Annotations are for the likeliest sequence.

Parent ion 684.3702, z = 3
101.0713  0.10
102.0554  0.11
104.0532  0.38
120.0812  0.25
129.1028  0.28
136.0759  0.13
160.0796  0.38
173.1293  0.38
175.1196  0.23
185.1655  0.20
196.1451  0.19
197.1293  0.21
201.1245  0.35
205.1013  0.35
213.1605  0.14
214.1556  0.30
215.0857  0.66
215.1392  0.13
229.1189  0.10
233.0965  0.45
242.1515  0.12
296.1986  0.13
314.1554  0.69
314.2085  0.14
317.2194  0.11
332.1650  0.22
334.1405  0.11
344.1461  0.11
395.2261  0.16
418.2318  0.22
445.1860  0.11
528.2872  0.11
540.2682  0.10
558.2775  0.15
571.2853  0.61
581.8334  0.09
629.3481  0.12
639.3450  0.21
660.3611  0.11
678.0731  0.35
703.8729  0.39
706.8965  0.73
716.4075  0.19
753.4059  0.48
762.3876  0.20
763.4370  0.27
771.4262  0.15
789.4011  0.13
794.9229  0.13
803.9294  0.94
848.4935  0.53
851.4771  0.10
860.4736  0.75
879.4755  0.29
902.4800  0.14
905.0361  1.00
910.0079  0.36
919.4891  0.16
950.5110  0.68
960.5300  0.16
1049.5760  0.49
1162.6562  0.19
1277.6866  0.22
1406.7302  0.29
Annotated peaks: 317.22 is y3 +KGL, 716.41 is y6 +RQD, 879.48 is y7 +Y, 950.51 is y8 +A, 1049.58 is y9 +V, 1162.66 is y10 +L, 581.83 is y10++, 1277.69 is y11 +D, 639.35 is y11++, 1406.73 is y12 +E, 703.87 is y12++, 753.41 is y13++ +V, 803.93 is y14++ +T, 860.47 is y15++ +L, 910.01 is y16++ +V, 960.53 is y17++ +T, 233.10 is b2 +MT, 332.17 is b3 +V, 794.92 is y14-H2O++, 851.48 is y15-H2O++, 215.09 is b2-H2O, 314.16 is b3-H2O, 528.29 is b5-H2O, 205.10 is a2, 173.13 is int. TV-CO, 185.17 is int. VL-CO, 197.13 is int. LT-H2O, 201.12 is int. TV, 213.16 is int. VL, 215.14 is int. LT, 229.12 is int. VE, 296.20 is int. TVL-H2O, 314.21 is int. TVL, 344.15 is int. VED, 101.07 is immonium Q, 102.06 is immonium E, 104.05 is immonium M, 136.08 is immonium Y
Proposed sequence: MTVLTVEDLVAYRQDKGL
Confidence: 0.99
Modified residues: none
Monoisotopic mass: 2050.0769 Da
Matched intensity: 61%
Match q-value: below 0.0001
Taxon: Nitratidesulfovibrio vulgaris
Precursor neutral mass: 2050.089 Da
Stretches of unproven order: R13-D15, K16-L18

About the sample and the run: Species listed for the study: Nitratidesulfovibrio vulgaris str. Hildenborough and Methanococcus maripaludis S2. Protease used: trypsin. Fragmentation was carried out by HCD, with Orbitrap Exploris 480 as the instrument.